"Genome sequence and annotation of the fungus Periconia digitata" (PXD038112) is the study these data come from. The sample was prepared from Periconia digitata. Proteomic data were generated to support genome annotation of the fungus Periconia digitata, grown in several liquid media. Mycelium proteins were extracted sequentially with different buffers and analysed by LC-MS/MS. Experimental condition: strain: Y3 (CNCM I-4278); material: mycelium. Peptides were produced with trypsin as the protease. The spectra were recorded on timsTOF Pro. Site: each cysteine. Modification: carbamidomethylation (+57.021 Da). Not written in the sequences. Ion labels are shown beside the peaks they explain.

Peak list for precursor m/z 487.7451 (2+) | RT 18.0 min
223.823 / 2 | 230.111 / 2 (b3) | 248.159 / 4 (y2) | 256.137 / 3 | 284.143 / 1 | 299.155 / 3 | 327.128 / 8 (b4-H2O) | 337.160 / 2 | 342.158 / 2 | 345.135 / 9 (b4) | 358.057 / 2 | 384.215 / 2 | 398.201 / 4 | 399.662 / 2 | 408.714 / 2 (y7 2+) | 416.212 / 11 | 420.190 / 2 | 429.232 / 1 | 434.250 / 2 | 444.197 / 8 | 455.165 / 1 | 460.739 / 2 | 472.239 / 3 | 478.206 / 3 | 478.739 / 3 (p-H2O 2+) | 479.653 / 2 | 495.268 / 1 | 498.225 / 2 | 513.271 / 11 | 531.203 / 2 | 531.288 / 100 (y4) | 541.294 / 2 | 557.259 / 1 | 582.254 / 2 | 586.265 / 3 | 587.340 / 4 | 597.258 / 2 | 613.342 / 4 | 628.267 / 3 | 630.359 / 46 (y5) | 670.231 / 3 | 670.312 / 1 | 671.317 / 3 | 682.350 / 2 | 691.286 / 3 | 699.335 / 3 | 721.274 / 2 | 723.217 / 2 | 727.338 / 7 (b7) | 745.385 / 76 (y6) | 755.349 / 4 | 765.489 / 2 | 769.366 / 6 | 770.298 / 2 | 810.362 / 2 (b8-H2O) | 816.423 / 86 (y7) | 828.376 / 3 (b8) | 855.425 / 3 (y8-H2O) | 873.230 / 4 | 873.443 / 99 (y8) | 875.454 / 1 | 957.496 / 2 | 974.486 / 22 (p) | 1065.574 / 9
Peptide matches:
* TGADVPWTK - confident
Modifications: none | Chemical formula: C44H67N11O14 | Theoretical neutral mass: 973.4869 Da | Share of listed intensity explained: 77%